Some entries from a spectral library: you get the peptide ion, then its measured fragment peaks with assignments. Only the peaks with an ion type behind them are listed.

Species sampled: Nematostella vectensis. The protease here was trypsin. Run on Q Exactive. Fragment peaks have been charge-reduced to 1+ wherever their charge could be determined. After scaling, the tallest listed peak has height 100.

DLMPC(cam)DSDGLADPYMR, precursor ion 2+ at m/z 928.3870
pic 136.076 / 1 = imm. Y
pic 175.119 / 4 = y1
pic 201.124 / 23 = a2
pic 229.119 / 26 = b2
pic 230.096 / 5 = int PC(cam)-CO
pic 258.090 / 11 = int PC(cam)
pic 289.131 / 1 = y2-NH3
pic 373.117 / 12 = int PC(cam)D
pic 460.151 / 3 = int PC(cam)DS
pic 549.248 / 1 = y4-NH3
pic 566.276 / 93 = y4
pic 575.175 / 10 = int PC(cam)DSD
pic 681.302 / 11 = y5
pic 739.803 / 1 = y13-H2O^2+
pic 752.339 / 12 = y6
pic 865.431 / 1 = y7
pic 922.444 / 18 = y8
pic 1037.473 / 4 = y9
pic 1124.502 / 13 = y10
pic 1239.531 / 15 = y11
pic 1399.560 / 5 = y12
pic 1496.612 / 100 = y13
pic 1627.654 / 6 = y14
Probability: 99%

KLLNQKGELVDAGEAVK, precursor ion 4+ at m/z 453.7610
pic 129.102 / 100 = y1-H2O
pic 130.087 / 27 = y1-NH3
pic 147.113 / 33 = y1
pic 242.186 / 8 = b2
pic 246.182 / 11 = y2
pic 258.109 / 31 = int AGE
pic 314.181 / 8 = int QKG
pic 315.166 / 14 = int KGE
pic 317.218 / 23 = y3
pic 355.270 / 17 = b3
pic 428.251 / 15 = y4-H2O
pic 446.262 / 19 = y4
pic 503.284 / 75 = y5
pic 574.320 / 35 = y6
pic 597.367 / 5 = b5
pic 619.855 / 20 = b11^2+
pic 671.343 / 13 = y7-H2O
pic 689.346 / 81 = y7
pic 911.534 / 34 = b8
pic 996.623 / 57 = a9
pic 1024.614 / 42 = b9
Probability: 99%

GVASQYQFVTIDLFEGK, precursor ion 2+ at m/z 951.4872
pic 204.134 / 11 = y2
pic 228.135 / 26 = b3
pic 287.134 / 9 = int ASQ
pic 315.166 / 23 = b4
pic 333.177 / 20 = y3
pic 480.244 / 23 = y4
pic 593.335 / 9 = y5
pic 708.359 / 42 = y6
pic 821.443 / 10 = y7
pic 863.410 / 9 = b8-H2O
pic 922.487 / 100 = y8
pic 1021.560 / 50 = y9
pic 1168.620 / 83 = y10
pic 1279.646 / 21 = y11-NH3
pic 1292.616 / 10 = b12-NH3
pic 1296.681 / 53 = y11
pic 1459.742 / 86 = y12
Probability: 99%